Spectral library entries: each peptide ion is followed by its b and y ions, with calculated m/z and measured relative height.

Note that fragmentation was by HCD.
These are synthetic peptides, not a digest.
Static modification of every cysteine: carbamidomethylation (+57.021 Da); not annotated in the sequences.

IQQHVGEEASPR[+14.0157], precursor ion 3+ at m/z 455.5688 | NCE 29
187.113 3 y3++
189.135 8 y1
242.150 15 b2
254.137 2 b4++
286.187 20 y2
370.208 3 b3
373.219 27 y3
396.704 3 b7++
444.257 41 y4
461.225 5 b8++
498.249 38 y9++
507.267 14 b4
562.278 10 y10++
573.299 33 y5
626.307 23 y11++
702.342 11 y6
759.363 100 y7
792.400 5 b7
858.432 43 y8
921.442 3 b8
995.490 14 y9

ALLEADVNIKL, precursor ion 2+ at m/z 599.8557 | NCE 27
132.102 15 y1
185.128 75 b2
260.197 23 y2
298.213 32 b3
427.255 7 b4
487.324 11 y4
507.795 37 y9++
534.308 4 b10++
586.392 10 y5
613.319 5 b6
701.419 27 y6
712.388 4 b7
772.456 85 y7
826.430 6 b8
901.499 92 y8
939.515 10 b9
1014.583 100 y9

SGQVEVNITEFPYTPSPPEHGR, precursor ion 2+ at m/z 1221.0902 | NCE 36
145.061 11 b2
175.119 8 y1
232.140 15 y2
273.119 74 b3
369.199 41 y3
372.188 27 b4
501.230 35 b5
595.295 10 y5
600.299 12 b6
692.347 59 y6
714.342 7 b7
779.379 10 y7
827.426 11 b8
876.432 100 y8
977.480 19 y9
1140.543 11 y10
1177.574 7 y21++
1237.596 100 y11
1384.664 34 y12
1513.707 15 y13
1614.755 39 y14
1727.839 14 y15
1841.882 17 y16

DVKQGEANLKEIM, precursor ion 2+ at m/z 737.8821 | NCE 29
150.058 17 y1
215.103 9 b2
263.142 20 y2
343.198 9 b3
392.185 5 y3
421.704 3 b8++
471.256 23 b4
478.246 3 b9++
520.280 20 y4
528.278 3 b5
542.293 9 b10++
606.815 100 b11++
630.834 51 y11++
633.364 5 y5
657.320 8 b6
663.357 57 b12++
680.369 26 y12++
728.357 8 b7
747.407 3 y6
818.444 8 y7
842.400 11 b8
947.487 5 y8
955.484 26 b9
1004.508 28 y9
1083.579 14 b10
1132.567 18 y10
1212.622 9 b11
1260.662 5 y11

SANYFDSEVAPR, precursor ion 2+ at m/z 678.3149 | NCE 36
159.076 24 b2
175.119 15 y1
272.172 28 y2
273.119 29 b3
343.209 30 y3
436.183 7 b4
442.277 30 y4
571.320 10 y5
658.352 75 y6
773.379 79 y7
920.447 100 y8
1083.510 32 y9
1197.553 12 y10

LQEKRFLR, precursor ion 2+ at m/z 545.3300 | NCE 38
175.119 100 y1
242.150 18 b2
288.203 8 y2
360.237 42 y5++
371.193 2 b3
424.759 4 y6++
435.271 17 y3
488.788 9 y7++
655.389 10 b5
719.468 3 y5
802.457 8 b6
848.510 5 y6
915.541 11 b7

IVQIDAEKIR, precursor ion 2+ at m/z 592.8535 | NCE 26
175.119 18 y1
213.160 35 b2
288.203 5 y2
341.218 49 b3
416.298 8 y3
422.748 2 y7++
454.302 7 b4
486.777 100 y8++
536.311 54 y9++
545.341 6 y4
569.329 2 b5
616.378 18 y5
731.405 57 y6
844.489 66 y7
972.547 86 y8
1071.616 3 y9

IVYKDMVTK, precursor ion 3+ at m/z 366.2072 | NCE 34
147.113 63 y1
213.160 11 b2
248.160 98 y2
310.176 2 b5++
347.229 32 y3
361.199 18 y6++
442.731 27 y7++
478.269 37 y4
492.265 3 y8++
593.296 100 y5
721.391 80 y6
884.455 26 y7

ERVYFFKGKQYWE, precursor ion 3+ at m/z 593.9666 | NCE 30
148.060 92 y1
286.151 4 b2
334.140 38 y2
385.219 21 b3
469.740 12 y7++
497.203 4 y3
514.272 8 b8++
543.274 8 y8++
548.283 71 b4
578.319 17 b9++
642.348 29 b10++
695.351 100 b5
723.880 96 b11++
753.357 4 y5
810.378 46 y6
816.920 38 b12++
825.925 8 y12++
842.420 79 b6
938.473 38 y7
970.515 8 b7
1085.542 8 y8

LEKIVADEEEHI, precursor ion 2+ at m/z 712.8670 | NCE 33
243.134 21 b2
269.161 70 y2
371.229 32 b3
398.203 17 y3
484.313 69 b4
527.246 9 y4
583.381 14 b5
591.804 35 y10++
647.320 8 b11++
654.419 4 b6
656.289 19 y5
769.445 2 b7
771.316 21 y6
842.353 61 y7
941.421 100 y8
1027.531 2 b9
1054.505 44 y9
1156.573 5 b10
1182.600 12 y10

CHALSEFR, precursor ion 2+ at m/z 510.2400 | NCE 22
175.119 4 y1
298.097 82 b2
322.187 41 y2
369.134 31 b3
430.225 25 y7++
451.230 5 y3
482.218 13 b4
538.262 28 y4
569.250 4 b5
651.346 41 y5
698.293 21 b6
722.383 100 y6
845.361 5 b7
859.442 1 y7

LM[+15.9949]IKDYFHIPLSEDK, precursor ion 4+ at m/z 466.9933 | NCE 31
147.113 27 y1
239.611 2 y4++
261.127 24 b2
262.140 49 y2
344.679 79 y6++
355.513 5 b8+++
374.211 6 b3
391.182 10 y3
393.207 2 b9+++
401.221 2 y7++
425.558 3 b10+++
469.751 4 y8++
478.214 96 y4
492.264 2 b12+++
502.306 3 b4
532.765 100 b8++
584.627 6 y14+++
589.307 23 b9++
591.298 33 y5
617.333 5 b5
624.817 2 y10++
637.834 7 b10++
682.330 6 y11++
688.351 99 y6
694.376 3 b11++
780.396 5 b6
801.435 5 y7
927.464 30 b7
938.494 2 y8
1064.523 8 b8